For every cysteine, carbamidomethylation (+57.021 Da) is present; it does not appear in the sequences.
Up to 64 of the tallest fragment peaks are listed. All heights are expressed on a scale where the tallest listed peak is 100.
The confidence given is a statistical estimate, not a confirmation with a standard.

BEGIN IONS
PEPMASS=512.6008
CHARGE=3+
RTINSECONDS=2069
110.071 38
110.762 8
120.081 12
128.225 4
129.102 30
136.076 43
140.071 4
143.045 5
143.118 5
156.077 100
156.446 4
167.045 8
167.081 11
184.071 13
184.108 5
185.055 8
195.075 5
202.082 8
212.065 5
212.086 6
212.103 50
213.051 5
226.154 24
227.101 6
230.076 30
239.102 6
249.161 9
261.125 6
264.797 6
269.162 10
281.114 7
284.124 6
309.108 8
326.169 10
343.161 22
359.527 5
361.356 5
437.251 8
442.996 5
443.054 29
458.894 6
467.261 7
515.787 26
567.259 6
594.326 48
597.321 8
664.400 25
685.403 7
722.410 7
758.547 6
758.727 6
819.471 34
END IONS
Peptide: NDLYPNPKPEVLH
Est. probability: 0.99
Molecular formula: C70H106N18O21
Error: +1.7 ppm
Bonds covered: 9 of 12
Order taken from the database: N1-D2, P9-V11
Identified fragments:
ion	m/z
y1	156.077
y2	269.162
y5	594.326
y6	722.410
y7	819.471
y8^2+	467.261
y9^2+	515.787
y10^2+	597.321
b2	230.076
b3	343.161
b2-H2O	212.065
b2-NH3	213.051
a2	202.082
int. PN-CO	184.108
int. PN	212.103
int. PK	226.154
int. PE	227.101
int. YP	261.125
int. PEV	326.169
int. PNPK	437.251
int. PKPEVL	664.400
imm H	110.071
imm Y	136.076

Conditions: Material from Homo sapiens was analysed. The technique used to fragment the peptides was HCD.